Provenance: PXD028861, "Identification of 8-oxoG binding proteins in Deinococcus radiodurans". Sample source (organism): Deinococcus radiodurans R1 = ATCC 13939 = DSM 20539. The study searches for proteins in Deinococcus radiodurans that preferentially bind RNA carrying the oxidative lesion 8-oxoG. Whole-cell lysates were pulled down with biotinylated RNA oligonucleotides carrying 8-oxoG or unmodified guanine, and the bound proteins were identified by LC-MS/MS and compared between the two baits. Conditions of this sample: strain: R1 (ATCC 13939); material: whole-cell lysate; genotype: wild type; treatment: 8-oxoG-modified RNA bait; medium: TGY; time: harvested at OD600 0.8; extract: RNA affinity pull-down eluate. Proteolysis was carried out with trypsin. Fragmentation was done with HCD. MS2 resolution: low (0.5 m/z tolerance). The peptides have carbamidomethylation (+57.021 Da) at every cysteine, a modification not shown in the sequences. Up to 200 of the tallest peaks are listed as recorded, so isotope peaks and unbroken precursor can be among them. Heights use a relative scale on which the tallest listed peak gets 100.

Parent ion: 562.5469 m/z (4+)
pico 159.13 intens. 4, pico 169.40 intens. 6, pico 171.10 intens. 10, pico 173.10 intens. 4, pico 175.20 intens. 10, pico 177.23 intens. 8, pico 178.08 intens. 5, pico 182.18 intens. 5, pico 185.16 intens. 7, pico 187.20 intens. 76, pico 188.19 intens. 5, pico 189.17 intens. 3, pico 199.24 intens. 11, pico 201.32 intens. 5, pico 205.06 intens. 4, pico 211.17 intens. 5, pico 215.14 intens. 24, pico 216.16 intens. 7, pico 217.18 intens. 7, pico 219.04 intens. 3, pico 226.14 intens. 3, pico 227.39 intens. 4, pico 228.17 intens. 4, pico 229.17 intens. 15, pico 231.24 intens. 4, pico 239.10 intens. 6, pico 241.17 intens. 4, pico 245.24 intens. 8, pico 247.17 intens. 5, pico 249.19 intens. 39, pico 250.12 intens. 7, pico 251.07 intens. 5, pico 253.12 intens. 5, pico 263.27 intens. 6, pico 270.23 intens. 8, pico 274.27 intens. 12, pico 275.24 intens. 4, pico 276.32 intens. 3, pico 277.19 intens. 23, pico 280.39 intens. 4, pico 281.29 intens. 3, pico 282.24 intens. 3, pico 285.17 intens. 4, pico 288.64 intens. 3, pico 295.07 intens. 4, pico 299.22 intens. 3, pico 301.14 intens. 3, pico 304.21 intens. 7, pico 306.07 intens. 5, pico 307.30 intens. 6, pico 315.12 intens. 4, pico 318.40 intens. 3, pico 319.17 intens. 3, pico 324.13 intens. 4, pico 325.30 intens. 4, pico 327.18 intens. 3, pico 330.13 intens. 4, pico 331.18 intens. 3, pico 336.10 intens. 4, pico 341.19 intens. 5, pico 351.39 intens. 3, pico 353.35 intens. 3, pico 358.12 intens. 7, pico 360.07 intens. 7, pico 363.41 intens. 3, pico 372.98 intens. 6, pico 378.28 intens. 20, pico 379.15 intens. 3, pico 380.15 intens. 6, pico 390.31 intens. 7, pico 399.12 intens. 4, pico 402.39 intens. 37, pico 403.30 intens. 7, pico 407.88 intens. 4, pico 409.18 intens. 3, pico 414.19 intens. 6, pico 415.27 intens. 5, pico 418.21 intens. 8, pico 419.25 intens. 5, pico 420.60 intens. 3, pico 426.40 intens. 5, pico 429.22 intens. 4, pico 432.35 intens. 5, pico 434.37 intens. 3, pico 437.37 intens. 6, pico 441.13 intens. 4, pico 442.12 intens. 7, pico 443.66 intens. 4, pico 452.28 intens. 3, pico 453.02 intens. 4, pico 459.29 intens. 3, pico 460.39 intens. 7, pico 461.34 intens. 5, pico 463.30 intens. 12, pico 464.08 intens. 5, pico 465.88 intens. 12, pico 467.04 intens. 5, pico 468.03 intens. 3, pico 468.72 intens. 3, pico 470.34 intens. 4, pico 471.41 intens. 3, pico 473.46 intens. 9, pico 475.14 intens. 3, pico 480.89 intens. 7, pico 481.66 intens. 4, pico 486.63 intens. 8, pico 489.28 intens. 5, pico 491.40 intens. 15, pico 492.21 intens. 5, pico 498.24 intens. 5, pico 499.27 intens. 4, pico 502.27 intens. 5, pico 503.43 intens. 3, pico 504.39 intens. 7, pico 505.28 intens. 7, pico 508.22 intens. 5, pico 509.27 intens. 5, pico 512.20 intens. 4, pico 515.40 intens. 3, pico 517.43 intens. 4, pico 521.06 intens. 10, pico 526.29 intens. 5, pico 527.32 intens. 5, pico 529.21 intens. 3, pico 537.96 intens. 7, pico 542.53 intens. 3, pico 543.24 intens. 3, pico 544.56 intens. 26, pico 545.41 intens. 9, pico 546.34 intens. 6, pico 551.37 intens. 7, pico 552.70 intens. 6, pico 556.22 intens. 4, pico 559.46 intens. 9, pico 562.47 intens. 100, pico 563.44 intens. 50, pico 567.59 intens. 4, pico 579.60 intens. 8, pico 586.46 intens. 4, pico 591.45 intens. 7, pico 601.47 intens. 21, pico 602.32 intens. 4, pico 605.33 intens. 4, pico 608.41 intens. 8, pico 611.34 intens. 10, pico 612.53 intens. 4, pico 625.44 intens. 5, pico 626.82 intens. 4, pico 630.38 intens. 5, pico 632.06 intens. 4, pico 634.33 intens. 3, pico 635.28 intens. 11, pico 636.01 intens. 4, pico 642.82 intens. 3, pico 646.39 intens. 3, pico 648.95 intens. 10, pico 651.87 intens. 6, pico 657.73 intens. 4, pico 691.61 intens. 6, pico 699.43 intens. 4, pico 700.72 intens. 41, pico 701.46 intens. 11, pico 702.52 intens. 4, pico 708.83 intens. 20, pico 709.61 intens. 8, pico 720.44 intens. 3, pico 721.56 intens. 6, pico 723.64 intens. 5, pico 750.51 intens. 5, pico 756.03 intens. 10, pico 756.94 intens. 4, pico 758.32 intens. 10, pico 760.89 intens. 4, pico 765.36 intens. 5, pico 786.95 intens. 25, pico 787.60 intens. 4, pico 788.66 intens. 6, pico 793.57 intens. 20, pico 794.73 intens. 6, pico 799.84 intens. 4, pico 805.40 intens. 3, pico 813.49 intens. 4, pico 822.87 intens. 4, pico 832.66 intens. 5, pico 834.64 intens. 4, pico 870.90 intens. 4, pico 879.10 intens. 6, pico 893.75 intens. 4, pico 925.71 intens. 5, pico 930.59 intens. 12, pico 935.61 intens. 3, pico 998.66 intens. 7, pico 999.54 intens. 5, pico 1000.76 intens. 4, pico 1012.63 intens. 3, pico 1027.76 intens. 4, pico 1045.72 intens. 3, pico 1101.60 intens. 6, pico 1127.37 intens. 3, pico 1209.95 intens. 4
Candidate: TIYILDEPTTGLHFEDVRK, confident
Modified residues: none
Calculated monoisotopic mass: 2246.1583 Da
Intensity explained: 22%
Bonds covered: 10 of 18
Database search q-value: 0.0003
Source protein: UvrABC system protein A (uvrA, Q46577)
Protein's organism: Deinococcus radiodurans
Neutral mass: 2246.158 Da
Labelled peaks: 402.39 = y3 +VRK, 517.43 = y4 +D, 793.57 = y6 +FE, 930.59 = y7 +H, 465.88 = y7 2+, 601.47 = y10 2+ +TGL, 651.87 = y11 2+ +T, 700.72 = y12 2+ +P, 215.14 = b2 +TI, 378.28 = b3 +Y, 491.40 = b4 +I, 187.20 = a2, 473.46 = b4-H2O or b8 2+, 701.46 = b6-H2O or b18 3+, 379.15 = b3 isotope, 403.30 = y3 isotope, 492.21 = b4 isotope, 794.73 = y6 isotope